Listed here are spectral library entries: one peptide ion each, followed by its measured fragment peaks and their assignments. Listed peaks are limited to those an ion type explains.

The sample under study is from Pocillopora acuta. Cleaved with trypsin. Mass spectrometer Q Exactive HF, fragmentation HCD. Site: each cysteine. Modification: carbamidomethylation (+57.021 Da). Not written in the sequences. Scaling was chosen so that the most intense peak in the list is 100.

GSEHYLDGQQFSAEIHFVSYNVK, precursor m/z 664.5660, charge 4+
497.260;51.98 [y8 2+]
546.227;33.41 [a5]
574.223;63.07 [b5]
610.320;57.16 [y5]
653.836;50.99 [y11 2+]
687.308;59.23 [b6]
697.362;100.00 [y12 2+]
709.391;53.49 [y6]
770.894;80.72 [y13 2+]
802.332;75.02 [b7]
826.410;47.07 [y14-NH3 2+]
838.433;45.13 [y7-H2O]
856.458;94.22 [y7]
859.357;40.40 [b8]
987.407;45.47 [b9]
993.513;89.99 [y8]
Reliability: very high

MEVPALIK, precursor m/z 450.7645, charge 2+
70.066;18.68 [immonium P]
72.081;28.44 [immonium V]
84.045;5.73 [immonium E-H2O]
84.081;16.50 [immonium K-NH3]
86.097;100.00 [immonium L/I]
102.055;5.80 [immonium E]
104.053;32.67 [immonium M]
129.102;24.16 [y1-H2O]
130.087;5.99 [y1-NH3]
147.113;11.54 [y1]
157.133;2.68 [internal AL-CO]
169.097;5.86 [internal PA]
185.128;2.13 [internal AL]
197.128;2.61 [internal VP]
233.095;20.30 [a2]
260.197;5.40 [y2]
261.090;31.49 [b2]
268.166;1.97 [internal VPA]
271.188;3.12 [y5 2+]
282.181;16.21 [internal PAL]
373.283;3.12 [y3]
381.250;3.29 [internal VPAL]
395.265;5.49 [internal PALI]
541.371;24.22 [y5]
640.439;11.07 [y6]
641.329;2.20 [b6]
769.479;5.73 [y7]
Reliability: very high

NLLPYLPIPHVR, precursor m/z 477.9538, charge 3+
110.072;19.85 [immonium H]
136.076;39.04 [immonium Y]
158.092;3.91 [y1-NH3]
175.119;18.96 [y1]
183.150;10.74 [internal LP-CO]
199.180;27.73 [internal LL-CO]
200.139;56.64 [a2]
211.143;11.82 [internal LP]
227.175;11.33 [internal LL]
228.134;31.98 [b2]
233.128;38.33 [internal PY-CO]
261.123;55.52 [internal PY]
323.207;4.12 [b3-H2O]
341.218;18.84 [b3]
374.207;22.18 [internal LPY]
411.245;3.93 [y3]
416.261;4.92 [y7 2+]
487.292;6.34 [internal LLPY]
491.274;8.50 [y4-NH3]
508.299;38.50 [y4]
621.378;3.87 [y5]
718.435;100.00 [y6]
831.520;19.79 [y7]
994.581;10.33 [y8]
Reliability: very high

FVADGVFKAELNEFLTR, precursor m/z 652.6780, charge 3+
143.118;5.17 [internal VA-CO]
171.113;4.72 [internal VA]
175.119;13.81 [y1]
187.071;4.61 [internal AD]
187.144;6.61 [internal LT-CO]
197.128;5.18 [internal LT-H2O]
215.139;8.51 [internal LT]
219.149;100.00 [a2]
233.165;8.95 [internal FL-CO]
244.090;12.78 [internal NE]
247.144;32.97 [b2]
261.160;4.98 [internal FL]
272.125;7.01 [internal DGV]
276.170;23.75 [y2]
343.161;13.78 [internal VADG]
389.250;6.39 [y3]
462.235;5.44 [a5]
490.227;4.43 [b5]
536.322;12.60 [y4]
610.835;12.27 [y10 2+]
665.365;9.56 [y5]
684.369;16.20 [y11 2+]
779.405;19.97 [y6]
819.928;10.84 [y14 2+]
846.447;6.67 [b8-H2O]
846.935;7.00 [y15-NH3 2+]
855.447;53.32 [y15 2+]
892.488;19.57 [y7]
904.977;7.22 [y16 2+]
1021.530;27.72 [y8]
1092.568;63.34 [y9]
1220.660;19.66 [y10]
1367.730;17.41 [y11]
Reliability: very high

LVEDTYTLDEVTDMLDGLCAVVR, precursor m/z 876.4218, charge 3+
185.165;19.19 [a2]
201.123;13.01 [internal VT]
213.160;16.37 [b2]
215.141;7.93 [internal TL]
217.083;7.83 [internal DT]
229.119;10.68 [internal VE]
245.076;13.26 [internal ED]
274.187;18.14 [y2]
373.258;8.61 [y3]
444.294;12.07 [y4]
445.196;7.20 [internal VEDT]
558.278;10.62 [b5]
604.325;43.02 [y5]
703.333;6.96 [b6-H2O]
717.409;13.87 [y6]
721.350;8.47 [b6]
774.432;68.26 [y7]
804.368;12.89 [b7-H2O]
822.382;12.71 [b7]
872.443;7.52 [y8-NH3]
889.455;100.00 [y8]
917.465;9.59 [b8-H2O]
1002.542;40.36 [y9]
1050.487;12.20 [b9]
1133.577;21.09 [y10]
1179.537;15.10 [b10]
1248.608;20.39 [y11]
1349.656;26.51 [y12]
Reliability: very high